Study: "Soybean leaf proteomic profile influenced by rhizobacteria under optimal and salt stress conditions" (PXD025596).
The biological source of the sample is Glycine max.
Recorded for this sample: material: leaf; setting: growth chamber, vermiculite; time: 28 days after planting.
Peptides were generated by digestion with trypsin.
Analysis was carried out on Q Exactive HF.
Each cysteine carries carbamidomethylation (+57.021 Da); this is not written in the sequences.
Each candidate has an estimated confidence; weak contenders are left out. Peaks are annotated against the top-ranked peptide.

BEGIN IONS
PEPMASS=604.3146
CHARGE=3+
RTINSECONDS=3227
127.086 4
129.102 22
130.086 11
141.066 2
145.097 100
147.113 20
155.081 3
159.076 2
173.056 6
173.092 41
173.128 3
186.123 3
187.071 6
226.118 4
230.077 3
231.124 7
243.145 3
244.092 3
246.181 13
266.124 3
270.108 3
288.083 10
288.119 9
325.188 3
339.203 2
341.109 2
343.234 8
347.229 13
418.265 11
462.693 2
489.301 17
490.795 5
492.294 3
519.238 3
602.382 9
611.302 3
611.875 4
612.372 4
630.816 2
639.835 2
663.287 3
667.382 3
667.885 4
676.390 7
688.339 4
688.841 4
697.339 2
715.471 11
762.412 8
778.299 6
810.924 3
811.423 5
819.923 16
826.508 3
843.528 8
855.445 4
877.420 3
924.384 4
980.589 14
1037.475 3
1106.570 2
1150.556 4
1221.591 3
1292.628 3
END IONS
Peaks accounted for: y(1) = 147.11, y(2) = 246.18, y(3) = 347.23, y(4) = 418.27, y(5) = 489.30, y(6) = 602.38, y(7) = 715.47, y(8) = 843.53, y(9) = 980.59, y(9)++ = 490.80, y(13)++ = 676.39, y(15)++ = 762.41, y(16)++ = 819.92, y(17)++ = 855.45, b(2) = 173.09, b(3) = 288.12, b(14)++ = 697.34, y(1)-H2O = 129.10, y(1)-NH3 = 130.09, y(8)-NH3 = 826.51, y(13)-H2O++ = 667.38, y(16)-H2O++ = 810.92, b(2)-H2O = 155.08, b(3)-H2O = 270.11, b(14)-H2O++ = 688.34, a(2) = 145.10, int AD-CO = 159.08, int DG = 173.06, int GK = 186.12, int AD = 187.07, int GGK = 243.15, int ADG = 244.09, int HQ = 266.12, int DGD = 288.08, int HQLI = 492.29, y(13)-H2O++ isotope = 667.89, b(14)-H2O++ isotope = 688.84, y(16)-H2O++ isotope = 811.42
Best hit: TADGDEGGKHQLIAATVK [very high]
Mods: none; Calculated mass: 1809.9221 Da; Intensity explained: 82%; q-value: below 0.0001; Residues whose order the peaks leave open: G4-D5, E6-K9